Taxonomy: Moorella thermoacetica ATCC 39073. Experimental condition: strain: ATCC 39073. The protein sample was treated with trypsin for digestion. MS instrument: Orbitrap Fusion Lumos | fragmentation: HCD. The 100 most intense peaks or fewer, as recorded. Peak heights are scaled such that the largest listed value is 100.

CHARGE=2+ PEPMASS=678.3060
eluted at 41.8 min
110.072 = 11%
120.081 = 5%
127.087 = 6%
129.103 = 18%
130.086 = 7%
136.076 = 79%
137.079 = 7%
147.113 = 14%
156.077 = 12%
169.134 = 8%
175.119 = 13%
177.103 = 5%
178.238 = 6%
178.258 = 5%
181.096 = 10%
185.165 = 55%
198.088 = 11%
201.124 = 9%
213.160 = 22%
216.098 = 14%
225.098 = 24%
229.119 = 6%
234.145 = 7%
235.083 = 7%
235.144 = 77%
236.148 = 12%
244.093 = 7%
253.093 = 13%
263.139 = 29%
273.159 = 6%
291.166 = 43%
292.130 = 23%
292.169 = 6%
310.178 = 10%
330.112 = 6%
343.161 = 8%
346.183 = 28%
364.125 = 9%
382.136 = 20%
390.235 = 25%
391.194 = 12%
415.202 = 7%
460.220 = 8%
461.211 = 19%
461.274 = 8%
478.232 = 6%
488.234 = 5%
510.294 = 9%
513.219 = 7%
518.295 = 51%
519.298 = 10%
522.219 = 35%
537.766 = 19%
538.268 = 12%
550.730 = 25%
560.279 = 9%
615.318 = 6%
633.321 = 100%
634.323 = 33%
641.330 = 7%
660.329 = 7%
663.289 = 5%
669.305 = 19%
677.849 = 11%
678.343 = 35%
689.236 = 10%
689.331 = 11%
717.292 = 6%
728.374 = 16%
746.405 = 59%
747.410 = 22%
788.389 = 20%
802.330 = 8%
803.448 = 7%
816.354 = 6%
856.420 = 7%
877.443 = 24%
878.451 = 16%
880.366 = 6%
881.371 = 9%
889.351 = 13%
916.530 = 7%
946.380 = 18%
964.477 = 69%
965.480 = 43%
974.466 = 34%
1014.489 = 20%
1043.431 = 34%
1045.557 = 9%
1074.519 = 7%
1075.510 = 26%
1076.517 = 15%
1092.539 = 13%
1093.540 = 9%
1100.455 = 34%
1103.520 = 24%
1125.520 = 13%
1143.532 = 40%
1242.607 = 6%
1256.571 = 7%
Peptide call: DHEWVEVDGNR, 99%
PTMs: none
Elemental formula: C57H82N18O21
Theoretical neutral mass: 1354.5902 Da
Intensity explained: 13%
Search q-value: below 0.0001
Protein match: Glycine cleavage system H protein (gcvH_2, A0AAC9MVX4)
Position in protein: 12-22
Organism: Neomoorella thermoacetica
Measured neutral mass: 1354.597 Da
Residues whose order the peaks leave open: D1-H2, V5-E6, G9-N10
Labelled peaks: 974.466 [y8]; 346.183 [y3]; 1103.520 [y9]; 225.098 [a2]; 788.389 [y7]; 382.136 [b3]; 461.211 [y4]; 175.119 [y1]; 253.093 [b2]; 110.072 [imm. H]; 560.279 [y5]; 364.125 [b3-H2O]; 235.083 [b2-H2O]